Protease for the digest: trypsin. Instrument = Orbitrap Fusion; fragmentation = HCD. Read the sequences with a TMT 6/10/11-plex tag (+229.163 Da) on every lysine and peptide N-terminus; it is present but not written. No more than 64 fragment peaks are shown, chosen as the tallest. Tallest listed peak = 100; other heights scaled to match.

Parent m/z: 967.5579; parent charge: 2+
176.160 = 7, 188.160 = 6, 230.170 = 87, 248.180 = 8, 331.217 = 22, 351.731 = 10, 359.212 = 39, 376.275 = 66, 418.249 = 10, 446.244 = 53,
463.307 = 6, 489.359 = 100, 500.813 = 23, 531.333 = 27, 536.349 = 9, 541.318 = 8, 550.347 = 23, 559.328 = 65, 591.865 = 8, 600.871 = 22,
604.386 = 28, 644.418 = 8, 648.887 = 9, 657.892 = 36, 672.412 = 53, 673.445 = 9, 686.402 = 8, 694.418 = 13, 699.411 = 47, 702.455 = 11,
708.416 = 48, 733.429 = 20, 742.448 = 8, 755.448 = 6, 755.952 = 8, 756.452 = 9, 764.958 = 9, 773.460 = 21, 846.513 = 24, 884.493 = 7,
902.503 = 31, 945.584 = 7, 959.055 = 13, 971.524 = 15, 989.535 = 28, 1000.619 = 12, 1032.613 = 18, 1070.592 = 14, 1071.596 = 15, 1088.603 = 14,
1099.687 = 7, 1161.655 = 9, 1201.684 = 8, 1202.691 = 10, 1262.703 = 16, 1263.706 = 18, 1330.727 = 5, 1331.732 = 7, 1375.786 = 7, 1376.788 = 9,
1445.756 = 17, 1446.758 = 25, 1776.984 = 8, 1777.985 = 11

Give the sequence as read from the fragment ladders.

Precursor m/z 967.5579 at 2+ works out to 1933.101 Da neutral mass.

With water plus a proton (19.018) as the starting point, the y ladder from the C-terminus reads:
y1 376.275: +357.257 = K(+229.16)
y2 489.359: +113.084 = L/I
y3 604.386: +115.027 = D
y4 733.429: +129.043 = E
y5 846.513: +113.084 = L/I
y6 945.584: +99.071 = V
y7 1032.613: +87.029 = S
y8 1161.655: +129.042 = E
y9 1262.703: +101.048 = T
y10 1375.786: +113.083 = L/I
Going from the last y ion to the whole peptide (MH+): 558.32 = a stretch that the mass alone does not identify

The b series is read from the N-terminus and starts from a proton (1.007):
b1 359.212: +358.205 = E with the terminal +229.16
b2 446.244: +87.032 = S
b3 559.328: +113.084 = L/I
b4 672.412: +113.084 = L/I
b5 773.460: +101.048 = T
b6 902.503: +129.043 = E
b7 989.535: +87.032 = S
b8 1088.603: +99.068 = V
b9 1201.684: +113.081 = L/I
b10 1330.727: +129.043 = E
b11 1445.756: +115.029 = D
Mass difference, last b ion to MH+ minus H2O: 470.34 = a gap consistent with K(+229.16) + L/I

For the matched peptide, ESLLTESVLEDIK, the calculated mass is 1933.103 Da. Telling L from I takes more than these masses.

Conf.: very high
Fragment assignments: 376.275: y_1, 489.359: y_2, 604.386: y_3, 733.429: y_4, 846.513: y_5, 945.584: y_6, 1032.613: y_7, 1161.655: y_8, 1262.703: y_9, 1375.786: y_10, 359.212: b_1, 446.244: b_2, 559.328: b_3, 672.412: b_4, 773.460: b_5, 902.503: b_6, 989.535: b_7, 1088.603: b_8, 1201.684: b_9, 1330.727: b_10, 1445.756: b_11, 541.318: b_3-H2O, 755.448: b_5-H2O, 884.493: b_6-H2O, 971.524: b_7-H2O, 1070.592: b_8-H2O, 331.217: a_1, 418.249: a_2, 531.333: a_3, 644.418: a_4, 230.170: intact tag, 1071.596: b_8-H2O 13C, 1202.691: b_9 13C, 1263.706: y_9 13C, 1331.732: b_10 13C, 1376.788: y_10 13C, 1446.758: b_11 13C